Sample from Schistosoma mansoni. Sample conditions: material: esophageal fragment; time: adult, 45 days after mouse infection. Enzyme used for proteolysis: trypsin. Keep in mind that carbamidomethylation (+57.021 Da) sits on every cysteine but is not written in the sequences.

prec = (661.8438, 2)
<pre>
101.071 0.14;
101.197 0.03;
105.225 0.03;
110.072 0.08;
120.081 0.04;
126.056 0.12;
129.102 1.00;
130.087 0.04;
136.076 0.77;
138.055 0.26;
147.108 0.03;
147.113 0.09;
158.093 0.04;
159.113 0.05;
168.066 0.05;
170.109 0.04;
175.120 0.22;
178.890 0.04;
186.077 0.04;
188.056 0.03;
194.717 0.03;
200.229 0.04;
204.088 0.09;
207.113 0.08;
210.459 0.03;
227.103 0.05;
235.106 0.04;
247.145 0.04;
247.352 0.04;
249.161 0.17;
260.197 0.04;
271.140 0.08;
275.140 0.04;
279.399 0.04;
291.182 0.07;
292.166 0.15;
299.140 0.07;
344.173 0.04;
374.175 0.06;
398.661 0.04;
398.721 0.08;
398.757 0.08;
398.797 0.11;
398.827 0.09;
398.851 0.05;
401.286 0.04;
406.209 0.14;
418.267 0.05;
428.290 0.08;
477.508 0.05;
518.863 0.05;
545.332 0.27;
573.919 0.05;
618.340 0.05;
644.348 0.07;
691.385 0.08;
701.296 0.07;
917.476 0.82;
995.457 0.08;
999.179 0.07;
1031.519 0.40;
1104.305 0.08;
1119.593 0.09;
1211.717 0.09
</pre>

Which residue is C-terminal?
K = lysine.

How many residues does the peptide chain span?
11 residues in total.

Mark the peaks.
{"y(1) +K": 147.113, "y(2) +I": 260.197, "y(4) +SA": 418.267, "y(6) +IC": 691.385, "y(8) +PE": 917.476, "y(9) +N": 1031.519, "b(2) +YK": 292.166, "b(3) +N": 406.209, "y(1)-H2O": 129.102, "y(1)-NH3": 130.087, "b(2)-NH3": 275.140, "imm(Y)": 136.076}

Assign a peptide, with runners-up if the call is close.
YKNPEICSAIK
Est. probability: 99%

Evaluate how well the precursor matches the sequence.
The calculated m/z comes out at 661.8423, for an error of +2.3 ppm.

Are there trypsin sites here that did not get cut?
The sequence shows 1: after K2.

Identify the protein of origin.
glutamate synthase (NADH) (A0A3Q0KL96), residues 969 to 979 (shared; other genes: 1).

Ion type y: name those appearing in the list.
y1, y2, y4, y6, y8 and y9.